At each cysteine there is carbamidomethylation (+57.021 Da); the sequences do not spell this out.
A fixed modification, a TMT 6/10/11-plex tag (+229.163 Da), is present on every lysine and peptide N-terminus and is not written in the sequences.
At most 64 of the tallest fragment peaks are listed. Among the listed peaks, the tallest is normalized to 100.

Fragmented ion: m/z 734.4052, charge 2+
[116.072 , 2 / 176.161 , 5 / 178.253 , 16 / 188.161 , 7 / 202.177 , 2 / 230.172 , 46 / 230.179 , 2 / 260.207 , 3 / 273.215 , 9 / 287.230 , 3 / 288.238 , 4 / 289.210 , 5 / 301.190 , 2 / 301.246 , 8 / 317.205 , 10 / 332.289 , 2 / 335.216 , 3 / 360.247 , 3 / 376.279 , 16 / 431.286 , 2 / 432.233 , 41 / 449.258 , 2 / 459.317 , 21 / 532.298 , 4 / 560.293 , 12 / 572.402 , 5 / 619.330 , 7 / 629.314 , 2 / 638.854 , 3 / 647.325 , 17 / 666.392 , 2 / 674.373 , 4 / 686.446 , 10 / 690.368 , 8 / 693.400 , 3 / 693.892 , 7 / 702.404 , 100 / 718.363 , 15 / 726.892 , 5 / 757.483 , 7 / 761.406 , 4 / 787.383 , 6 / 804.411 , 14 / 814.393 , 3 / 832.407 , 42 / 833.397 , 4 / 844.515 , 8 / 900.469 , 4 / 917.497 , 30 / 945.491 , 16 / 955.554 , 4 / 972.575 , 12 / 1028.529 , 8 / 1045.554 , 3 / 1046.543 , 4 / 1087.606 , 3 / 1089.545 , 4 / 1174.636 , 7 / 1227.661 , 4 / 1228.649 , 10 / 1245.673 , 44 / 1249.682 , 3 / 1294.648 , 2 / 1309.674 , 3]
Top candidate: SDQSANIM[Oxidation]K (confidence 0.99)
Modified residues: oxidation on M8
Formula: C55[13C]8H108N14[15N]2O21S
Calculated monoisotopic mass: 1466.7805 Da
Intensity explained: 69%
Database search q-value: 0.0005
Source protein: Uroporphyrinogen decarboxylase (URO-D) domain-containing protein (Dhaf_0721, B8FVZ9)
Protein's organism: Desulfitobacterium hafniense
Precursor neutral mass: 1466.796 Da
Specificity: one end was not made by the enzyme
Residues the ladder does not order: none
Labelled peaks: 376.279 (y1 +K), 317.205 (b1 +S), 432.233 (b2 +D), 560.293 (b3 +Q), 647.325 (b4 +S), 718.363 (b5 +A), 832.407 (b6 +N), 945.491 (b7 +I), 459.317 (y2-CH4SO), 572.402 (y3-CH4SO), 686.446 (y4-CH4SO), 757.483 (y5-CH4SO), 844.515 (y6-CH4SO), 972.575 (y7-CH4SO), 1087.606 (y8-CH4SO), 629.314 (b4-H2O), 814.393 (b6-H2O), 1028.529 (b8-CH4SO), 289.210 (a1), 532.298 (a3), 619.330 (a4), 690.368 (a5), 804.411 (a6), 917.497 (a7), 702.404 (precursor-CH4SO 2+), 230.172 (whole tag)

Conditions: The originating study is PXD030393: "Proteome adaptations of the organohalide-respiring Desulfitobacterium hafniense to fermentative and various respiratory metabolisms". Source species: Desulfitobacterium hafniense DCB-2. The sample: strain: DCB-2; material: cells; extract: OFF-Gel peptide fraction; fraction: 05. Digestion of the proteins employed trypsin. Measured on Orbitrap Fusion Lumos (HCD).